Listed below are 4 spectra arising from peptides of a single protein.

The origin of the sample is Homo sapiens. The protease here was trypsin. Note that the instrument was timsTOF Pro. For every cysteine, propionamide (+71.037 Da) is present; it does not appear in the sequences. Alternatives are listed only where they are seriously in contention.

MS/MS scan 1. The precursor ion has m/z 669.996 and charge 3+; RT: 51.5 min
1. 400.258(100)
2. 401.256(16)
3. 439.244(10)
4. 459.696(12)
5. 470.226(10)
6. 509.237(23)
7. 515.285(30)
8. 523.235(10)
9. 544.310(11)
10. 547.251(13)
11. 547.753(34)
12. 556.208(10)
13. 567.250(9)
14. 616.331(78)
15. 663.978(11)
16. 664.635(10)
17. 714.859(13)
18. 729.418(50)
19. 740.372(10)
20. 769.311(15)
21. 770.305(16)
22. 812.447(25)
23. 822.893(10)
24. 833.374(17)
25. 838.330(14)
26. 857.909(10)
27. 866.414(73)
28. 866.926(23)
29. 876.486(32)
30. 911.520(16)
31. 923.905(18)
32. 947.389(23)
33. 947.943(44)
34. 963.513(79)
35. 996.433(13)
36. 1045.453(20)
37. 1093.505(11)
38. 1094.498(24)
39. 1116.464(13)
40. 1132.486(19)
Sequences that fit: {"IYSSEHDNVSFITDPGVK": "99%"}
Peak identities: 400.258 y4; 515.285 y5 +D; 616.331 y6 +T; 729.418 y7 +I; 876.486 y8 +F; 963.513 y9 +S; 714.859 y13^2+; 822.893 y15^2+ +SE; 866.414 y16^2+ +S; 947.943 y17^2+ +Y; 1045.453 b9; 523.235 b9^2+; 1132.486 b10 +S; 857.909 y16-NH3^2+; 663.978 parent-H2O^3+

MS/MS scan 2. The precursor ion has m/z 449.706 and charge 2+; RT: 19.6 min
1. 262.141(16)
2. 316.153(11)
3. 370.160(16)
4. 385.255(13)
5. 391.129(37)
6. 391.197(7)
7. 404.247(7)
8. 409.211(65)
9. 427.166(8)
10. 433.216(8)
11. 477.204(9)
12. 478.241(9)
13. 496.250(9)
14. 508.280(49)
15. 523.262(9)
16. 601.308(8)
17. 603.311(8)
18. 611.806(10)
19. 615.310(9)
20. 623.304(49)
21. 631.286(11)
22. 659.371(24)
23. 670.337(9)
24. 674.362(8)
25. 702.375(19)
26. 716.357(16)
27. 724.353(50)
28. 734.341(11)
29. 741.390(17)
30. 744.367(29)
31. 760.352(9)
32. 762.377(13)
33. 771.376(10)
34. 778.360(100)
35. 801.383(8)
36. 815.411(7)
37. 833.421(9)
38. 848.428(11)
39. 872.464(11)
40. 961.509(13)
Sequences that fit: {"CTDVFDK": "99%"}
Peak identities: 262.141 y2 +DK; 409.211 y3 +F; 508.280 y4 +V; 623.304 y5 +D; 724.353 y6 +T; 391.129 b3 +CTD; 391.197 y3-H2O; 316.153 int. TDV

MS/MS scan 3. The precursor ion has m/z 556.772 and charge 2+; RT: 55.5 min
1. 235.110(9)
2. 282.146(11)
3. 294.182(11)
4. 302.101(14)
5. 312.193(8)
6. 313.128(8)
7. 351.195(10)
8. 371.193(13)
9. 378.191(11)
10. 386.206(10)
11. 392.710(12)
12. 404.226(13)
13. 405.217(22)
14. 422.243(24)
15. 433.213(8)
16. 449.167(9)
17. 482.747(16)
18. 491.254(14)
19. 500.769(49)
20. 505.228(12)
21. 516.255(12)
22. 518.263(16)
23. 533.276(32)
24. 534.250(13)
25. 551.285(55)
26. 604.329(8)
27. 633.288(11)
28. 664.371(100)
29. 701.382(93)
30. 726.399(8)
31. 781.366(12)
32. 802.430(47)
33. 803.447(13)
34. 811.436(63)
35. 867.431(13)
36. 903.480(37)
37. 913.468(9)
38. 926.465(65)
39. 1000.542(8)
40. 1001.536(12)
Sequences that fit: {"GEDFIEQFK": "99%"}
Peak identities: 294.182 y2 +FK; 422.243 y3 +Q; 551.285 y4 +E; 664.371 y5 +I; 811.436 y6 +F; 926.465 y7 +D; 302.101 b3 +GED; 449.167 b4 +F; 405.217 y3-NH3; 533.276 y4-H2O; 534.250 y4-NH3; 371.193 int. IEQ; 505.228 int. EDFI; 518.263 int. FIEQ

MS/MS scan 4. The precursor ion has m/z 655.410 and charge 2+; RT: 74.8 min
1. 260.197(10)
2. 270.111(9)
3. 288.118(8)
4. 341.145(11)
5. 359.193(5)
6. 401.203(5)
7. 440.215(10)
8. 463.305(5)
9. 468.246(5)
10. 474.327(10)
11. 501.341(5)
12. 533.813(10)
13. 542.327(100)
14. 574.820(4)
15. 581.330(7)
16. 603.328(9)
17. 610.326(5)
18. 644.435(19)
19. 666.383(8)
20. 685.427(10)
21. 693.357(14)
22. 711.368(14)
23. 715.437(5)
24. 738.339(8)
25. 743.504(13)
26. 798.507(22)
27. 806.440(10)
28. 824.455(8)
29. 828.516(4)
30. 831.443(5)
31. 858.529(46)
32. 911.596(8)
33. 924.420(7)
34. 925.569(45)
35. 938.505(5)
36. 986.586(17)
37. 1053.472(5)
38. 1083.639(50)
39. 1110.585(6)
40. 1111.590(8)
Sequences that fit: {"IIPQDVGLTILK": "99%"}
Peak identities: 260.197 y2 +LK; 474.327 y4 +TI; 644.435 y6 +GL; 743.504 y7 +V; 858.529 y8 +D; 986.586 y9 +Q; 1083.639 y10 +P; 542.327 y10^2+; 666.383 b6; 533.813 y10-NH3^2+; 341.145 int. PQD; 440.215 int. PQDV

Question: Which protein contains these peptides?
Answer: Heat shock 70 kDa protein 12A (HSPA12A, O43301).

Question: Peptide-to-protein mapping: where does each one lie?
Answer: GEDFIEQFK (364-372), IIPQDVGLTILK (505-516), CTDVFDK (564-570), IYSSEHDNVSFITDPGVK (602-619).

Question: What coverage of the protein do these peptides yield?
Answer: 46 of 675 residues covered (7%).